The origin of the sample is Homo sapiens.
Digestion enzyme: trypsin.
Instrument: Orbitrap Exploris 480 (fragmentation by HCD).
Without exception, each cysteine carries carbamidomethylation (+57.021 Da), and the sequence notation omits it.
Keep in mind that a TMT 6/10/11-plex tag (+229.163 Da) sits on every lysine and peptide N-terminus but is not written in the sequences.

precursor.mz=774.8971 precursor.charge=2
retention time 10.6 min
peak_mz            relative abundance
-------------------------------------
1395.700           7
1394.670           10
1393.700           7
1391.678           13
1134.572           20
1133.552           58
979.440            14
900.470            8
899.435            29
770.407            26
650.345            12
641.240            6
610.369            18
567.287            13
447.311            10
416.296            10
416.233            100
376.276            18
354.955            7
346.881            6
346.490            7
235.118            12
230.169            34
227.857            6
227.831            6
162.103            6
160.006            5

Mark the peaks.
  376.28 y_1
  447.31 y_2
  610.37 y_3
  770.41 y_4
  899.44 y_5
  1133.55 y_7
  567.29 y_7++
  416.23 b_2
  650.35 b_4
  235.12 int. PH
  230.17 tag ion

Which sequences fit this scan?
ADPHECYAK
Assignment confidence: 99%

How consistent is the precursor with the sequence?
The computed m/z is 774.8977; the error is therefore -0.7 ppm.

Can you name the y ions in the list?
y1, y2, y3, y4, y5 and y7.

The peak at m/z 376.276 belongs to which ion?
You are looking at y_1 at m/z 376.276, which corresponds to the last residue (K), charge 1+.

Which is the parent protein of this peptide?
Albumin (ALB, P02768), residues 388 to 396.